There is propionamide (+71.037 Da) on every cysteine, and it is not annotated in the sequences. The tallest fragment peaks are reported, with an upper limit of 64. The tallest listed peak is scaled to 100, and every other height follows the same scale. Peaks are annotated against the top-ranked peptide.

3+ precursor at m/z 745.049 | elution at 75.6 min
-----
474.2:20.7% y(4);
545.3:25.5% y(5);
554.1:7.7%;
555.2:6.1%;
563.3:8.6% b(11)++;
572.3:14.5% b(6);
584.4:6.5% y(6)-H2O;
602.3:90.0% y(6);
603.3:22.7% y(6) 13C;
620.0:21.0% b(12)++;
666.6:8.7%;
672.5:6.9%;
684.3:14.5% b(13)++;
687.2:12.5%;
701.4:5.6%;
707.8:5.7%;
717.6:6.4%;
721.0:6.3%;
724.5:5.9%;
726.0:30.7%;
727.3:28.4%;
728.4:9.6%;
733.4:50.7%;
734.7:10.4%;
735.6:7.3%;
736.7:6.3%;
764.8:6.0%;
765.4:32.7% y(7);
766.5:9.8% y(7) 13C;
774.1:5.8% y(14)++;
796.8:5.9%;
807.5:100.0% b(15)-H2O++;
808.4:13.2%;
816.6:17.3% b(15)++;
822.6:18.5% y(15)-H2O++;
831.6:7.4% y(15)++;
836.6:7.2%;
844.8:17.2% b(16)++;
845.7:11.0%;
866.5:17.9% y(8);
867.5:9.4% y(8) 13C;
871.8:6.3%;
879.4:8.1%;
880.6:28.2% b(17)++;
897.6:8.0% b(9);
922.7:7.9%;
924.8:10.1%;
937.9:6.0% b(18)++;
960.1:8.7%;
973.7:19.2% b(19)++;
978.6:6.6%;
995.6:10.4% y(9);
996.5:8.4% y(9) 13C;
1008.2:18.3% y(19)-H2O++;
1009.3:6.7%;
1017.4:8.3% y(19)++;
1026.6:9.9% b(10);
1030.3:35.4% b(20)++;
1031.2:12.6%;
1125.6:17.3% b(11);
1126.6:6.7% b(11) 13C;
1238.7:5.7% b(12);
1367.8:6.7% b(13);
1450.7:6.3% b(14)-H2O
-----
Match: SLGNSIDPLEVIETYGADALR (prob. 0.99)
Chemical formula: C97H157N25O35
Explained intensity: 67%
Precursor neutral mass: 2232.125 Da
Residues whose order the peaks leave open: S1-L2, G3-I6, P8-L9

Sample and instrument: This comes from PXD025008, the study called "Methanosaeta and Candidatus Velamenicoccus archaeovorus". The sample: run type: fraction series; organism: Methanosaeta and Candidatus Velamenicoccus archaeovorus (enrichment culture); material: cells; medium: methanogenic medium with limonene as carbon source; extract: 10 000 S pellet (10kS cells); fraction: gel slice 02. The proteins had been digested by trypsin. Mass spectrometer LTQ Orbitrap Velos, fragmentation CID. Fragment m/z values are accurate only to about 0.5.